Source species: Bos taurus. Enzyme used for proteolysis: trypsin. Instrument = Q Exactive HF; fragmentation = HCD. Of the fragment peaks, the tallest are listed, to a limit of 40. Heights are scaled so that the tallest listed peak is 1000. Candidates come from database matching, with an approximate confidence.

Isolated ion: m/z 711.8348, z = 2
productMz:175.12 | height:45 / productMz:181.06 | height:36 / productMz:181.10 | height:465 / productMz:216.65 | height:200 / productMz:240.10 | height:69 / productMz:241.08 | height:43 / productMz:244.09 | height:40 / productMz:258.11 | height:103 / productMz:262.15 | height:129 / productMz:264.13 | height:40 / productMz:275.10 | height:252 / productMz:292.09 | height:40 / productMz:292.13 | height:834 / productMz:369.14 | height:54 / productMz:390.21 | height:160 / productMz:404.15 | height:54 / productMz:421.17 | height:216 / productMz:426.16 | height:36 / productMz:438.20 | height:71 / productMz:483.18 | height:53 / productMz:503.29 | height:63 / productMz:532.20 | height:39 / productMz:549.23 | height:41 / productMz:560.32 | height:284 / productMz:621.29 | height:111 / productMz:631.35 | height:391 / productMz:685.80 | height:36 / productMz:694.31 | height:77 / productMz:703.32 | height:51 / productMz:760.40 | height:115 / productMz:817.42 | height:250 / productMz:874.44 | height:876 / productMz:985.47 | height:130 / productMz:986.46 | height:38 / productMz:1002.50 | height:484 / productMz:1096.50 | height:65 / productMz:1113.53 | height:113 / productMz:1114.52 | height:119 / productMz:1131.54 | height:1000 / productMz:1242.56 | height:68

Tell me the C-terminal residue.
R = arginine.

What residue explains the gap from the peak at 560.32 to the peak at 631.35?
Spacing 71.03 -> alanine (A), residue mass 71.04.

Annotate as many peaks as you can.
y1 +R: 175.12
y2 +S: 262.15
y3 +Q: 390.21
y4 +L: 503.29
y5 +G: 560.32
y6 +A: 631.35
y7 +E: 760.40
y8 +G: 817.42
y9 +G: 874.44
y10 +Q: 1002.50
y11 +E: 1131.54
b2 +YQ: 292.13
b3 +E: 421.17
b4 +Q: 549.23
y10-NH3: 985.47
y11-H2O: 1113.53
y11-NH3: 1114.52
y12-NH3: 1242.56
y12-H2O++: 621.29
b2-NH3: 275.10
b3-NH3: 404.15
b4-NH3: 532.20
a2: 264.13
prec-NH3++: 703.32
int QE-H2O: 240.10
int GGE: 244.09
int QE: 258.11

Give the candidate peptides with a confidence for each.
YQEQGGEAGLQSR
Est. probability: 99%

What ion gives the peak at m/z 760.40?
It is y7 at m/z 760.40: the last 7 residues (EAGLQSR), charge 1+.

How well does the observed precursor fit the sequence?
We calculate m/z 711.8340, so the error is +1.1 ppm.

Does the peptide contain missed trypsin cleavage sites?
There are none.

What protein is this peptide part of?
Drebrin-like protein (DBNL, A0AAA9T7F2), residues 224 to 236.